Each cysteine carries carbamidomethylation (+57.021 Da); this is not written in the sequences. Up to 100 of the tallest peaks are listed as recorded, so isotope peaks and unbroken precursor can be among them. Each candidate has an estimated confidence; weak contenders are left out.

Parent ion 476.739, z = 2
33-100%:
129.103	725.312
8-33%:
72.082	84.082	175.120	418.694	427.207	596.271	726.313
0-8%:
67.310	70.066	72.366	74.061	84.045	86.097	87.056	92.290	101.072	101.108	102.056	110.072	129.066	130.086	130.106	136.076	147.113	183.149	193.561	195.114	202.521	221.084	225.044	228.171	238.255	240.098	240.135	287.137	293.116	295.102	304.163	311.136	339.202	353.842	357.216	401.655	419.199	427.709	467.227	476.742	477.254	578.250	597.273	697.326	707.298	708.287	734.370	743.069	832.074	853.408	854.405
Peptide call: VKEEYER (secure, 99%)
Modifications: none | Chemical formula: C41H65N11O15 | Bond coverage: 6 of 6
Peak annotations:
  72.082 imm. V
  84.045 imm. E-H2O
  84.082 imm. K-NH3
  101.108 imm. K
  102.056 imm. E
  136.076 imm. Y
  175.120 y1
  228.171 b2
  287.137 y2-NH3
  293.116 int. EY
  304.163 y2
  339.202 b3-H2O
  357.216 b3
  418.694 y6-NH3²⁺
  419.199 y6-NH3²⁺ M+1
  427.207 y6²⁺
  427.709 y6²⁺ M+1
  467.227 y3
  476.742 precursor²⁺
  596.271 y4
  597.273 y4 M+1
  707.298 y5-H2O
  708.287 y5-NH3
  725.312 y5
  726.313 y5 M+1
  853.408 y6
  854.405 y6 M+1

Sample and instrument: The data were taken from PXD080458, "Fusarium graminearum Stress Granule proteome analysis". Material from Fusarium graminearum was analysed. The sample: extract: stress granule-enriched fraction. The protein sample was treated with trypsin for digestion. For these measurements the instrument was Q Exactive.